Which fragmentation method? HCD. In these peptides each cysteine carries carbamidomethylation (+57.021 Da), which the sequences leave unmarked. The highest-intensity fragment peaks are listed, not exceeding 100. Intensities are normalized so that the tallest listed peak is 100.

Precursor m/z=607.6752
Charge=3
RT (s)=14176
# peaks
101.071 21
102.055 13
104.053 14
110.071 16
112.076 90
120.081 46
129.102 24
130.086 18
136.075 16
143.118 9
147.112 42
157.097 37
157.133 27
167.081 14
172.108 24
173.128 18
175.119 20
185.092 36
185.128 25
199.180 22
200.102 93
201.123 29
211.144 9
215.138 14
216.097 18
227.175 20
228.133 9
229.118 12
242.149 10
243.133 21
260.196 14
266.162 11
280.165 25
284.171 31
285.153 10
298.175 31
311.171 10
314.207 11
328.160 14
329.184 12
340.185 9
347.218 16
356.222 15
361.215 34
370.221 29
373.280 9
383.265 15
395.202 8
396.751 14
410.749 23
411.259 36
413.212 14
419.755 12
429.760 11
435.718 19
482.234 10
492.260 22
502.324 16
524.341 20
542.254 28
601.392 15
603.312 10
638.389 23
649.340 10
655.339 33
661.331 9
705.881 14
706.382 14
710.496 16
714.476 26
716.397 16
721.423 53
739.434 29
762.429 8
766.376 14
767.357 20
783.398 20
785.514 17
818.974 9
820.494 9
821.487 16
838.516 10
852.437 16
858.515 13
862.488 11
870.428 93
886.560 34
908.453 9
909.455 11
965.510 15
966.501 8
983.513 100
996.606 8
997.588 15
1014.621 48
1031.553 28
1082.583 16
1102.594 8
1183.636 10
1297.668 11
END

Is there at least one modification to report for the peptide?
Nope.

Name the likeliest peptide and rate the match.
PSLILNTVLSQIEEHK (near certain)

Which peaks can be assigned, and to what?
147.112 y1, 284.171 y2, 413.212 y3, 542.254 y4, 655.339 y5, 783.398 y6, 870.428 y7, 435.718 y7 2+, 983.513 y8, 492.260 y8 2+, 1082.583 y9, 1183.636 y10, 1297.668 y11, 649.340 y11 2+, 705.881 y12 2+, 762.429 y13 2+, 818.974 y14 2+, 862.488 y15 2+, 185.092 b2, 298.175 b3, 411.259 b4, 524.341 b5, 638.389 b6, 739.434 b7, 129.102 y1-H2O, 130.086 y1-NH3, 266.162 y2-H2O, 395.202 y3-H2O, 766.376 y6-NH3, 965.510 y8-H2O, 167.081 b2-H2O, 280.165 b3-H2O, 721.423 b7-H2O, 820.494 b8-H2O, 157.097 a2, 383.265 a4, 173.128 internal SL-CO, 199.180 internal LI-CO, 201.123 internal SL, 215.138 internal IE-CO, 216.097 internal NT, 227.175 internal LI, 228.133 internal LN, 242.149 internal QI, 243.133 internal IE, 311.171 internal LNT-H2O, 314.207 internal SLI, 329.184 internal LNT, 101.071 imm(Q), 102.055 imm(E), 110.071 imm(H), 706.382 y12 2+ isotope

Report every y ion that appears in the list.
y1, y2, y3, y4, y5, y6, y7, y8, y9, y10, y11, y12, y13, y14 and y15.

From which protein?
Microtubule-actin cross-linking factor 1, isoforms 6/7 (MACF1, O94854), residues 2598 to 2613.

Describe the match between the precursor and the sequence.
The theoretical m/z is 607.6754, which gives an error of -0.3 ppm.